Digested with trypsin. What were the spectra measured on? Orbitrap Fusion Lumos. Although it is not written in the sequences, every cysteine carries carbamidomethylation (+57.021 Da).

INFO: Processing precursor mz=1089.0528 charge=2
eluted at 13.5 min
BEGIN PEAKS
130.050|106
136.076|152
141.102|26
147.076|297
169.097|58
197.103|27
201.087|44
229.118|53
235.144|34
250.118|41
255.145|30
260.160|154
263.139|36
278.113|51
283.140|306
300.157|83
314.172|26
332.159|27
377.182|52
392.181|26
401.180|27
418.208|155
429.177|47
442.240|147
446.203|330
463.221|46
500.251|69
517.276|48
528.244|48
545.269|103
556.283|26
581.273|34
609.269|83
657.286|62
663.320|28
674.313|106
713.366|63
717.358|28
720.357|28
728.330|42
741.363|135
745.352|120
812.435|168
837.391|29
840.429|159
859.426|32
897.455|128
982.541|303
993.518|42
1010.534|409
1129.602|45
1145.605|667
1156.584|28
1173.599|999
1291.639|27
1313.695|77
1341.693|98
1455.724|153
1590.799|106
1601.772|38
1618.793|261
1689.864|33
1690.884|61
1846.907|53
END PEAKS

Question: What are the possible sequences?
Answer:
1. GRLDNGQVGLYPANYVEAIQ - 99%

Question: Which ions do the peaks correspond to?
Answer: y1-17 (130.050), Y immonium (136.076), int PA-28 (141.102), y1 (147.076), int PA (169.097), b2-17 (197.103), int EA (201.087), int LD (229.118), int YV-28 (235.144), int NY-28 (250.118), y2 (260.160), int YV (263.139), int NY (278.113), int PAN (283.140), int VEA (300.157), y3-17 (314.172), int YPA (332.159), int NYV (377.182), int YVE (392.181), b4 (442.240), int YPAN (446.203), int YVEA (463.221), int PANYV (545.269), b5 (556.283), int PANYVE (674.313), a7 (713.366), b7 (741.363), a8 (812.435), b8 (840.429), b9 (897.455), a10 (982.541), b10-17 (993.518), b10 (1010.534), a11 (1145.605), b11 (1173.599), a13 (1313.695), b13 (1341.693), b14 (1455.724), a15 (1590.799), b15-17 (1601.772), b15 (1618.793), b17 (1846.907)